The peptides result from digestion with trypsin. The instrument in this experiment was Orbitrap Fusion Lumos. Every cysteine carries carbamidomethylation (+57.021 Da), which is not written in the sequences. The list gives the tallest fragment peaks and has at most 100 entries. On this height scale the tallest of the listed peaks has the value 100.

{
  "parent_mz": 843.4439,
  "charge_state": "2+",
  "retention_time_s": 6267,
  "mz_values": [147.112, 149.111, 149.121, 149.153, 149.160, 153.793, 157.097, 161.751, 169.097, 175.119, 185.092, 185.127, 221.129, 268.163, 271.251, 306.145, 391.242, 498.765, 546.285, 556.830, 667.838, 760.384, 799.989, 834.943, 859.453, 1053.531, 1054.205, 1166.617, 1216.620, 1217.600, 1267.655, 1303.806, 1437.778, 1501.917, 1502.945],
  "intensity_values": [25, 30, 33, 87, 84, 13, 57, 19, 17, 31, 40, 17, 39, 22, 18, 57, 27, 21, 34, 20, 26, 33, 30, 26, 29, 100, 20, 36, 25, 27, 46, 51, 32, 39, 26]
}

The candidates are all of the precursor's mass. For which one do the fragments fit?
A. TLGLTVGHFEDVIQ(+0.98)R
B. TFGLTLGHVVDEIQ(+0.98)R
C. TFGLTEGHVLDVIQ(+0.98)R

TFGLTLGHVVDEIQ(+0.98)R, labeled B. b and y ion matches: 2 for A, 9 for B and 5 for C.

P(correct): 95%
Fragment annotation: 175.119 is y_1 | 546.285 is y_4 | 760.384 is y_6 | 859.453 is y_7 | 1053.531 is y_9 | 1166.617 is y_10 | 1267.655 is y_11 | 1437.778 is y_13 | 306.145 is b_3 | 221.129 is a_2